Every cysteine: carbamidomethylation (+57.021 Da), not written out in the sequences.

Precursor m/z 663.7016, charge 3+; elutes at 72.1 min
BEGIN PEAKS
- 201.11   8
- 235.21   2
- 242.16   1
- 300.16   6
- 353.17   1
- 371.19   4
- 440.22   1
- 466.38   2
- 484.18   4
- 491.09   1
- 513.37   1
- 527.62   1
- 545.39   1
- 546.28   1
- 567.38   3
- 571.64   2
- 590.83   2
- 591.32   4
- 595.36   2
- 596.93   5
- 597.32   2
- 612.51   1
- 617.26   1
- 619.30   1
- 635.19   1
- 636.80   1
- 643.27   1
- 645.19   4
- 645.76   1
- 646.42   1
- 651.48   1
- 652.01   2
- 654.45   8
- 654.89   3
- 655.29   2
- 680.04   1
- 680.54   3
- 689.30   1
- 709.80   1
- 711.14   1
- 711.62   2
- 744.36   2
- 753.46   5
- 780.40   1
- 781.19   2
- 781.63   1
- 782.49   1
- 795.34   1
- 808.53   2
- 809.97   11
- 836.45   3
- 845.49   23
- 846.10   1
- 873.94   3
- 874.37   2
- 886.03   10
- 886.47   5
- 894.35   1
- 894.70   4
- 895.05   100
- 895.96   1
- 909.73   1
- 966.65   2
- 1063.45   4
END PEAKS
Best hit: TVVAIKPQENTQLSGLYK (secure)
Chemical formula: C89H149N23O28 | Monoisotopic mass: 1988.0942 Da | Mass error: -5.7 ppm | Backbone bonds with an ion: 6 of 17 | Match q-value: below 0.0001 | Protein: Aminopeptidase N (AB1Y20_008908, A0AB34K2L6) | Taxon: Prymnesium parvum | Precursor neutral mass: 1988.083 Da | Order not shown by the fragments: T1-V2, K6-T11, Q12-L13, S14-K18
Fragment annotation: 895.05 y16(2+); 845.49 y15(2+); 809.97 y14(2+); 886.03 y16-18(2+); 201.11 b2; 300.16 b3; 753.46 y13(2+); 371.19 b4; 567.38 y5; 836.45 y15-18(2+); 808.53 y7

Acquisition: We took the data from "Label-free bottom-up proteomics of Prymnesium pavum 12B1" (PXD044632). Organism of origin: Prymnesium parvum. Sample details: strain: 12B1; material: lyophilized cell pellet; extract: tryptic peptides (urea/SDS lysate). Cleaved with trypsin. The spectra come from Orbitrap Fusion, and fragmentation was by CID. Expect fragment mass errors of up to 0.5 m/z.